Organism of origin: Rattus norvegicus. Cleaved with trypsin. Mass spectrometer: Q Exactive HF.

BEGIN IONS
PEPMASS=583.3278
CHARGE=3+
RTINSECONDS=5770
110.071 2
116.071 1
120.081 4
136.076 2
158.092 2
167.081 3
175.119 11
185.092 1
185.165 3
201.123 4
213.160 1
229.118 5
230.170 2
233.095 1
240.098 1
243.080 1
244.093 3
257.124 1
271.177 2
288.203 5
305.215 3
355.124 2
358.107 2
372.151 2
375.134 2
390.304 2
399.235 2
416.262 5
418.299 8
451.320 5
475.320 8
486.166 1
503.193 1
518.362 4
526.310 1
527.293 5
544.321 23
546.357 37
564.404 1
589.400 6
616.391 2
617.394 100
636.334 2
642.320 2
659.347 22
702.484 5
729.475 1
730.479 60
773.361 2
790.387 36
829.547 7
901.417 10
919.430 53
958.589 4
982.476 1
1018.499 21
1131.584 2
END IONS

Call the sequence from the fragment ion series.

A precursor at m/z 583.3278 with charge 3+ means a neutral mass of 1746.962 Da.

With water plus a proton (19.018) as the starting point, the y ladder from the C-terminus reads:
y1 175.119: +156.101 = R
y2 288.203: +113.084 = L/I
y3 416.262: +128.059 = Q
y4 544.321: +128.059 = Q
y5 659.347: +115.026 = D
y6 790.387: +131.040 = M
y7 919.430: +129.043 = E
y8 1018.499: +99.069 = V
y9 1131.584: +113.085 = L/I
Step from the final y ion to the whole peptide (MH+): 616.38 = a gap (residues unknown)

Beginning at a proton (1.007), read the b ions from the N-terminus:
b1 418.299: +417.292 = L/I with the terminal +304.21
b2 475.320: +57.021 = G
b3 546.357: +71.037 = A
b4 617.394: +71.037 = A
b5 730.479: +113.085 = L/I
b6 829.547: +99.068 = V
b7 958.589: +129.042 = E

Peptide: (+304.21)-LGAALVEMDQQLR | calculated mass: 1746.962 Da. The steps do not tell L from I, so the letters chosen there are not shown by the ladders.

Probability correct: 99%
What each peak is:
- 158.092: y1-NH3
- 175.119: y1
- 185.165: internal-LV-CO
- 201.123: internal-VE-CO
- 213.160: internal-LV
- 229.118: internal-VE
- 244.093: internal-DQ
- 257.124: internal-QQ
- 271.177: y2-NH3
- 288.203: y2
- 305.215: tag ion
- 372.151: internal-DQQ
- 375.134: internal-MDQ
- 390.304: a1
- 399.235: y3-NH3
- 416.262: y3
- 418.299: b1
- 475.320: b2
- 503.193: internal-MDQQ
- 518.362: a3
- 526.310: y4-H2O
- 527.293: y4-NH3
- 544.321: y4
- 546.357: b3
- 589.400: a4
- 617.394: b4
- 642.320: y5-NH3
- 659.347: y5
- 702.484: a5
- 730.479: b5
- 773.361: y6-NH3
- 790.387: y6
- 829.547: b6
- 901.417: y7-H2O
- 919.430: y7
- 958.589: b7
- 1018.499: y8
- 1131.584: y9